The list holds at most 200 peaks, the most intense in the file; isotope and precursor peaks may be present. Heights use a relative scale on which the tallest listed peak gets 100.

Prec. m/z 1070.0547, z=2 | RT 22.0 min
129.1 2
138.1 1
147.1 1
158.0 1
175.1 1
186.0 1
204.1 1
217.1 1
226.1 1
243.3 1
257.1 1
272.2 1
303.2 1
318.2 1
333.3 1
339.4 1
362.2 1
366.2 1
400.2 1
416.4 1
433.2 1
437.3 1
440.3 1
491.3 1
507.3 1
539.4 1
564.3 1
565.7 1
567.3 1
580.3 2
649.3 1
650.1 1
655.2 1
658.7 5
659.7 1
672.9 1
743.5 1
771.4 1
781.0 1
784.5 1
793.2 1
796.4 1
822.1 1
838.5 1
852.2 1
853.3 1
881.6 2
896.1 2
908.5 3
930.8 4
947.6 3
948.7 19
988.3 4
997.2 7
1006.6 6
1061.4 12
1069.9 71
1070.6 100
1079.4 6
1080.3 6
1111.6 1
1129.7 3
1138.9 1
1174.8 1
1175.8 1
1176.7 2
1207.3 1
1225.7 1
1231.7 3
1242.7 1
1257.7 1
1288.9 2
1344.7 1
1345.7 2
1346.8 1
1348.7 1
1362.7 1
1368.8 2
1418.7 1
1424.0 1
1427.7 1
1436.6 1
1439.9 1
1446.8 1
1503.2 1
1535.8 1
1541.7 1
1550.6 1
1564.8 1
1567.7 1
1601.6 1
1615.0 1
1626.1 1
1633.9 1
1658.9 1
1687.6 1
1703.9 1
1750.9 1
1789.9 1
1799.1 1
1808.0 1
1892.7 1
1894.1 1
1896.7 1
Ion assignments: y1 +K 147.1; y3 +SV 333.3; y5 +SS 507.3; y11^2+ 539.4; y12 +P 1174.8; y13 +G 1231.7; y14 +H 1368.8; y15 +A 1439.9; y20^2+ 948.7; b8 771.4; b9 +H 908.5; b12 +GPL 1175.8; b13 +L 1288.9; b15 +SA 1446.8; b20 1894.1; y1-18 129.1; b2-18 226.1; b21-18^2+ 988.3; a4 400.2; a8 743.5; p-18^2+ 1061.4
Sequences that fit:
1. KDPSSNAAHGPLLSASVSSSVK (99%)
Modifications: none | Monoisotopic mass: 2138.0968 Da | Precursor mass error: -0.9 ppm | Share of listed intensity explained: 18% | Organism: Mus musculus | Order taken from the database: K1-D2, P3-A7, S14-A15, S16-V17

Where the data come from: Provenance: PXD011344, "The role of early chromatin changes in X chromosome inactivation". This sample is of Mus musculus origin. Sample details: strain: TX1072 female embryonic stem cell line or derived clone; material: embryonic stem cell nuclear extract; extract: anti-FLAG immunoprecipitation, on-bead digest. The digesting enzyme was trypsin. The instrument was Orbitrap Fusion, and the fragmentation method was HCD. Low-resolution MS/MS; allow 0.5 m/z on fragment masses.